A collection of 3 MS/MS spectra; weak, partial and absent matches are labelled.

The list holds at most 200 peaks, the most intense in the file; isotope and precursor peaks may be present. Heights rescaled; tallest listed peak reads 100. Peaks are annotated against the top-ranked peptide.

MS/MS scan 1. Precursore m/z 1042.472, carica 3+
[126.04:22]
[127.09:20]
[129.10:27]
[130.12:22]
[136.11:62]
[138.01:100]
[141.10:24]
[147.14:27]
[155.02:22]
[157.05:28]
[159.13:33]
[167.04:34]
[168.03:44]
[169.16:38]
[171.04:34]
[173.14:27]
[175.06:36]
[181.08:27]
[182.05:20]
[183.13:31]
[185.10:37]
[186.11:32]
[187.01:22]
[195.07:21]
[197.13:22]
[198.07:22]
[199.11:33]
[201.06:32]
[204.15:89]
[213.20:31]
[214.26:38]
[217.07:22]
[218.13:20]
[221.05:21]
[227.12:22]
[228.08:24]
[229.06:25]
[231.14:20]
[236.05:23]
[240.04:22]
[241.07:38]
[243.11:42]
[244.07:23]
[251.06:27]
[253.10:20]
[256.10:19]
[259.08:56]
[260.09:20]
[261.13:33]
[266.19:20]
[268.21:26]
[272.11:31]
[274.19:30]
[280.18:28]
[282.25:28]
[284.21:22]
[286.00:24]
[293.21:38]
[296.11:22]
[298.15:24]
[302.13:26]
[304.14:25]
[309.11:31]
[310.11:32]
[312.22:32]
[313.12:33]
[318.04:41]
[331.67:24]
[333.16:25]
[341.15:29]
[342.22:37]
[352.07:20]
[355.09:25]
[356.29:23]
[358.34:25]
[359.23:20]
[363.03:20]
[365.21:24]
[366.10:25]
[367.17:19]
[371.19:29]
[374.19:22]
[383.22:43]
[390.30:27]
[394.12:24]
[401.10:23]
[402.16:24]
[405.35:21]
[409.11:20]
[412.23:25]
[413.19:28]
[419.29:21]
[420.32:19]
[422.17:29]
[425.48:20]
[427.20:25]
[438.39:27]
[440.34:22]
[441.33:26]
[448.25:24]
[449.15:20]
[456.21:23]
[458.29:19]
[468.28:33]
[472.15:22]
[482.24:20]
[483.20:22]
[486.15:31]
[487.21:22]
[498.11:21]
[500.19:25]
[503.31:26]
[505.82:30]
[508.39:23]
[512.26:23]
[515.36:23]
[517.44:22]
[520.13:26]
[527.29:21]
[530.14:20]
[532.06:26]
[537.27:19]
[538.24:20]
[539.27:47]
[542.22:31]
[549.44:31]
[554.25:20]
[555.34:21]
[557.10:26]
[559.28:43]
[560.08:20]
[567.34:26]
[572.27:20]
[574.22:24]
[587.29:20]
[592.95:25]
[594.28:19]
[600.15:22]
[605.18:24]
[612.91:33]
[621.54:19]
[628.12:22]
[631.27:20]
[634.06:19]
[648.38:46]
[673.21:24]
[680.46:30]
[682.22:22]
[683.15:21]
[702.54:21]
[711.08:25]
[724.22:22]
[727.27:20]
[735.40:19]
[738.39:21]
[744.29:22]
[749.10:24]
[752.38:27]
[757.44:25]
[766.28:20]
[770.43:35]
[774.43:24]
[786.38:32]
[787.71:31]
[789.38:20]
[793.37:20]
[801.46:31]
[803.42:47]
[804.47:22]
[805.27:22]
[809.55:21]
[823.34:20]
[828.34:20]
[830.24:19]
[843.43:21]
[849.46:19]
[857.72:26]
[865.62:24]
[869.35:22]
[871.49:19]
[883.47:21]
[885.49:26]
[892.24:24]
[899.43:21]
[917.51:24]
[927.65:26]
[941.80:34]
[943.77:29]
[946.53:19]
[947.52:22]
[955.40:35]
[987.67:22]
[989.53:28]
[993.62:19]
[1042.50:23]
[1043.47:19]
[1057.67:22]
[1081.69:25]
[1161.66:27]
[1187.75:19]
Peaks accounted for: no ion series assigned
Peptide candidates: not identified
Observed mass: 3124.394 Da

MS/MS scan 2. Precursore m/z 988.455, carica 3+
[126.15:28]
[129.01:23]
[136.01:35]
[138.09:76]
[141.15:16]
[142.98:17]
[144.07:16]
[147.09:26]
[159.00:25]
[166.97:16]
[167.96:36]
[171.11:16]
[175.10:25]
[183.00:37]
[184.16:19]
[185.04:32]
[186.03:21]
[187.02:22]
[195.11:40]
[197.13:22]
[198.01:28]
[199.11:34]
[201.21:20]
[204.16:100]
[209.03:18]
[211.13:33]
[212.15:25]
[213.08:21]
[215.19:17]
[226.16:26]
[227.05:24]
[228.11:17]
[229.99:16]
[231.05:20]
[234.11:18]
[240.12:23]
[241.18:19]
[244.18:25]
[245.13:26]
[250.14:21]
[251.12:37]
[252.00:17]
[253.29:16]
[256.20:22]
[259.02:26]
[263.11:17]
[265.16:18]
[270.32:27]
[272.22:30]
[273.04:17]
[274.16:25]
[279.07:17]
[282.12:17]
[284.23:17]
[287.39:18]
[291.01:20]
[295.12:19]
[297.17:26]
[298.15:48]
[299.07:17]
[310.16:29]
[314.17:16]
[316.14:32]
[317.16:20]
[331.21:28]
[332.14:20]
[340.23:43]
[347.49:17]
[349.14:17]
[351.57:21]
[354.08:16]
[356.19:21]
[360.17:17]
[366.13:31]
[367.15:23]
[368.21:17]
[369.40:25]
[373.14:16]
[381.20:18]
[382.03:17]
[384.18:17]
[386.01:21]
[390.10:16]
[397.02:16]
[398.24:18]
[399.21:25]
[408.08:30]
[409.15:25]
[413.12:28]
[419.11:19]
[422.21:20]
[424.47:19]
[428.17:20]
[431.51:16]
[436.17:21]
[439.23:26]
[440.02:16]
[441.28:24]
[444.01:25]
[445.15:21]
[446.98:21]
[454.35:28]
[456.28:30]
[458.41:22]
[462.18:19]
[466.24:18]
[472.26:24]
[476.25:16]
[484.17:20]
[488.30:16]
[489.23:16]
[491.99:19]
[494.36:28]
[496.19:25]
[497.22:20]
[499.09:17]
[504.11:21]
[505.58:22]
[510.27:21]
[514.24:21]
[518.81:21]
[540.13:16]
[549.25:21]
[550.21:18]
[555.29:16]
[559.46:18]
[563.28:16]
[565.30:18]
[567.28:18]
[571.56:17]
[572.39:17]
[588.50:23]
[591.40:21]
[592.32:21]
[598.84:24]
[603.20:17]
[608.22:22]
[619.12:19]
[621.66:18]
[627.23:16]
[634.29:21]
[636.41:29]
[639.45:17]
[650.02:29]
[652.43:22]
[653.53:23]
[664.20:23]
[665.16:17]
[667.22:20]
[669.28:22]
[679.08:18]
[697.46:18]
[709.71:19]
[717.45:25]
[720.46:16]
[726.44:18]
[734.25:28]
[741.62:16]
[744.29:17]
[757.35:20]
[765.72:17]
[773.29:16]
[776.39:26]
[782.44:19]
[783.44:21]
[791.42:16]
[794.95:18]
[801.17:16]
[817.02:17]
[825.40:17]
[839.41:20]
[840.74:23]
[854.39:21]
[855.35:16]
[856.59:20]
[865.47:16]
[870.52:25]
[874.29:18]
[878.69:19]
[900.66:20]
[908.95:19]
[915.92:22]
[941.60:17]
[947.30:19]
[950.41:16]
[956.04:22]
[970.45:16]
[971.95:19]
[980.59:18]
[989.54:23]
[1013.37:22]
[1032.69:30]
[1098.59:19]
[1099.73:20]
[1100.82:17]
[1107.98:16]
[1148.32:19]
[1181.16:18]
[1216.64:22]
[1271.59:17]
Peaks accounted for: no ion series assigned
Peptide candidates: no peptide assigned
Observed mass: 2962.343 Da

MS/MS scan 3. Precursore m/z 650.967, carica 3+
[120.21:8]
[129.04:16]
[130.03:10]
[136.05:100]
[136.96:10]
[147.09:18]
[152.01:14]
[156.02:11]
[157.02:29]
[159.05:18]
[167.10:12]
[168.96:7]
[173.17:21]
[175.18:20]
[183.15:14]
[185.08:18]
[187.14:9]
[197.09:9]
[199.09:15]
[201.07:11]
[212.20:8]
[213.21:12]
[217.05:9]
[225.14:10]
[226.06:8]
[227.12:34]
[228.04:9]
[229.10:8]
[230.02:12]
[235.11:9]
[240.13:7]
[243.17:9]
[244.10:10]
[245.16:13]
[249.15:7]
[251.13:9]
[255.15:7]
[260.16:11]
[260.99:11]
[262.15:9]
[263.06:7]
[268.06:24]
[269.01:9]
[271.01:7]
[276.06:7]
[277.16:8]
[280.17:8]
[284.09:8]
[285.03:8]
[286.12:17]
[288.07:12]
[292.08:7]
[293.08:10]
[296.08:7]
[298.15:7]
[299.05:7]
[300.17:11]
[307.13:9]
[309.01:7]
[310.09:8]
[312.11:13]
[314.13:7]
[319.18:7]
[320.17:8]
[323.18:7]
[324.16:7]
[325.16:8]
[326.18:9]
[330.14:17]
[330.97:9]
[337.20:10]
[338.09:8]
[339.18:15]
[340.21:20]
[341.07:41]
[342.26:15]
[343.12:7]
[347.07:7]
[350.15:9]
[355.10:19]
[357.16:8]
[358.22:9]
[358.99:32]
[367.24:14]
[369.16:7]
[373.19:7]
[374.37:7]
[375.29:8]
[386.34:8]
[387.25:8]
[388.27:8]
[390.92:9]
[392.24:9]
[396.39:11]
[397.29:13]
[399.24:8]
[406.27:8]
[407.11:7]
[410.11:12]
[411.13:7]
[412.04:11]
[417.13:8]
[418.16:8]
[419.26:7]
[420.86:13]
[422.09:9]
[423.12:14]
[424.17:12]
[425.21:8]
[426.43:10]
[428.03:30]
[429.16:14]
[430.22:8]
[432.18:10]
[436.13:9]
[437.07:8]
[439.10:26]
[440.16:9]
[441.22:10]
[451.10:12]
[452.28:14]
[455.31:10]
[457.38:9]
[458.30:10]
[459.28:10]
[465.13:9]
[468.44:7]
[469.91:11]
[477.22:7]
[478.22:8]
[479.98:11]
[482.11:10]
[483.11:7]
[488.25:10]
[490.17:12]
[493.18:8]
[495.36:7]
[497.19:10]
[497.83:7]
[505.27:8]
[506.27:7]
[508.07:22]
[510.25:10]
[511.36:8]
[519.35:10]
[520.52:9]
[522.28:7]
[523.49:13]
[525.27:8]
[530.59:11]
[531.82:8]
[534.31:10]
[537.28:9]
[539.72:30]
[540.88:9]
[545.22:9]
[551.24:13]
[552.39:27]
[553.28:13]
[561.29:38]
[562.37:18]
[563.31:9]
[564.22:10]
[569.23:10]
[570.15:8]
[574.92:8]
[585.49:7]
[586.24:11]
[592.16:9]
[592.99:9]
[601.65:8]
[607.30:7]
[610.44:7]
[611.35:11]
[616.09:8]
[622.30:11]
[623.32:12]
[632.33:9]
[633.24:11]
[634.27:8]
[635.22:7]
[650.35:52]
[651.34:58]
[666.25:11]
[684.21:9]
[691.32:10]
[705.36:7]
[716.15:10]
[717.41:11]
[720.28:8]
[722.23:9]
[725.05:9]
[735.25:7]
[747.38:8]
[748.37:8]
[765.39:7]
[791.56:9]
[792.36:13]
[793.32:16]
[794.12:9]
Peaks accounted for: no ion series assigned
Peptide candidates: unassigned
Observed mass: 1949.879 Da

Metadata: The biological material was derived from Mus musculus. The measurements were made on Orbitrap Fusion Lumos. Low-resolution MS/MS; allow 0.5 m/z on fragment masses.